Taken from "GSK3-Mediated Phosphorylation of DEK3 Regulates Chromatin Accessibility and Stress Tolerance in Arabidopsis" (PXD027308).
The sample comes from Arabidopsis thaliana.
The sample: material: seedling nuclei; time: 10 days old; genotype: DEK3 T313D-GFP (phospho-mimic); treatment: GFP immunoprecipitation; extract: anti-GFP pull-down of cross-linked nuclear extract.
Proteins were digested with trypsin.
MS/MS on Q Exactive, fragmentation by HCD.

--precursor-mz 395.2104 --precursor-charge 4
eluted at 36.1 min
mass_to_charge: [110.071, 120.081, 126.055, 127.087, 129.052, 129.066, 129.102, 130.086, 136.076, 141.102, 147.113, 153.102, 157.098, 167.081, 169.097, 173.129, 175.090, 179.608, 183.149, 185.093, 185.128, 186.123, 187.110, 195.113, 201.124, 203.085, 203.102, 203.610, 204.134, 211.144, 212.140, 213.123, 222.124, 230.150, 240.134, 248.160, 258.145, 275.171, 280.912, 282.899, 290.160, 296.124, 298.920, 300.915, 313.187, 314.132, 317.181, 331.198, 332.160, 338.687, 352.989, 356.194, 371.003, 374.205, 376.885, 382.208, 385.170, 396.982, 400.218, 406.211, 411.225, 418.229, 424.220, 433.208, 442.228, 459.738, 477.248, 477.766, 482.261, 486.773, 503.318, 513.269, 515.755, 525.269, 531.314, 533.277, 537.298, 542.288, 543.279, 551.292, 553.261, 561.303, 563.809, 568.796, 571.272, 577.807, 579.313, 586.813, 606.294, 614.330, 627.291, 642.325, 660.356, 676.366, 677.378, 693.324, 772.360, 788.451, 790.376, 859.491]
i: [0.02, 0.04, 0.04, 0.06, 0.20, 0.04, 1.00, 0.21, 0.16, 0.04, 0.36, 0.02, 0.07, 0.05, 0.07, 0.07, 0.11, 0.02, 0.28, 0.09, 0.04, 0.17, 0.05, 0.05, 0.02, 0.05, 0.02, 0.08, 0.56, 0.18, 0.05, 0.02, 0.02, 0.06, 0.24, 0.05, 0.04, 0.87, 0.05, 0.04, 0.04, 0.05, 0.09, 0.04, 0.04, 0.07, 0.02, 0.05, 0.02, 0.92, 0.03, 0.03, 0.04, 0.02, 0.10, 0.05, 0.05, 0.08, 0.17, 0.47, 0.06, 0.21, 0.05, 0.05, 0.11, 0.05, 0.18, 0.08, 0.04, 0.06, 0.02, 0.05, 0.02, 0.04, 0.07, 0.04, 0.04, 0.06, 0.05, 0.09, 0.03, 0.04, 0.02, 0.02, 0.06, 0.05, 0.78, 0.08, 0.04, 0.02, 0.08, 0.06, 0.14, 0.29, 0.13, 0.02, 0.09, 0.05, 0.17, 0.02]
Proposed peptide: KTTSLEKPSEAMAGK, 99%
Modifications: none | Molecular formula: C66H116N18O24S | Calculated mass: 1576.8131 Da | Intensity explained: 52% | Bond coverage: 13 of 14 | Precursor neutral mass: 1576.812 Da | Peptide ends: one end was not made by the enzyme | Order not fixed by the main ion series: K1-T2
Annotated peaks:
mz,ion
129.102,y1-H2O
130.086,y1-NH3
147.113,y1
157.098,b3-H2O++
186.123,y2-H2O
187.110,y2-NH3
203.610,y4++
204.134,y2
212.140,b2-H2O
213.123,b2-NH3
230.150,b2
258.145,y3-NH3
275.171,y3
296.124,internal PSE-H2O
313.187,b3-H2O
314.132,internal PSE
331.198,b3
385.170,internal PSEA
400.218,b4-H2O
406.211,y4
418.229,b4
442.228,internal EKPS
459.738,y9++
477.248,y5
477.766,b9-H2O++
486.773,b9++
503.318,a5
531.314,b5
542.288,b10-H2O++
551.292,b10++
577.807,b11-H2O++
586.813,b11++
606.294,y6
660.356,b6
693.324,y7
772.360,y8-H2O
788.451,b7
790.376,y8